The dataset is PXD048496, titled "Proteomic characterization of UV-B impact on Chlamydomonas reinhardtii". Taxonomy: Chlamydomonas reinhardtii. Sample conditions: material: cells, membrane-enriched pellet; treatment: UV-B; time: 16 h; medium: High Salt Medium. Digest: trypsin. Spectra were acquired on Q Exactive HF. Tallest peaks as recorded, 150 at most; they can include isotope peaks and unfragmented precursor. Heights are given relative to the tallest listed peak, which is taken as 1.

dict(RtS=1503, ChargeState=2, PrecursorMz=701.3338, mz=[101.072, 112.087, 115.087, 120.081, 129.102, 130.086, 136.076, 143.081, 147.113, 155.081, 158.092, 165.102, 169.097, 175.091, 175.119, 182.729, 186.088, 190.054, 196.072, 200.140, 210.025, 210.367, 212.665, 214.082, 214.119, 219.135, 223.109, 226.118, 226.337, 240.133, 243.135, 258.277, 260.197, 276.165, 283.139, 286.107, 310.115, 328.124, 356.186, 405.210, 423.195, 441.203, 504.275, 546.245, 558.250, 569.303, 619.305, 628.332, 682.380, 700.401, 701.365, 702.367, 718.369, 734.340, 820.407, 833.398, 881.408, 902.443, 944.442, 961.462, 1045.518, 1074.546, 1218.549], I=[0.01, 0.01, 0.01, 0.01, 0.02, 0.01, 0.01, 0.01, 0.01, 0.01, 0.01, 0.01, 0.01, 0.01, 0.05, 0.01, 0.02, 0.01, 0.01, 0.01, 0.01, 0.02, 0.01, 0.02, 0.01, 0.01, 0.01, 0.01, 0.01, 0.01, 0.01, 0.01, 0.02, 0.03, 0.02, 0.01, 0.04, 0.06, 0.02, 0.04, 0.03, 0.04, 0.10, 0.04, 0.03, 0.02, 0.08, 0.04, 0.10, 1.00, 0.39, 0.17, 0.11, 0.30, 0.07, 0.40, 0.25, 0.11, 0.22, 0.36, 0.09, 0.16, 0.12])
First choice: [Formyl]-NANLQDVDVETR
Match confidence: fairly confident
Monoisotopic mass: 1400.6532 Da | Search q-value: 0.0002 | Precursor neutral mass: 1400.653 Da
What each peak is: 101.072 Imm-Q, 112.087 Imm-R-NH3, 158.092 y1-NH3+, 175.119 y1+, 186.088 a2+, 196.072 b2-H2O+, 214.082 b2+, 276.165 y2+, 310.115 b3-H2O+, 328.124 b3+, 405.210 y3+, 423.195 b4-H2O+, 441.203 b4+, 504.275 y4+, 619.305 y5+, 718.369 y6+, 833.398 y7+, 944.442 y8-NH3+, 961.462 y8+, 1074.546 y9+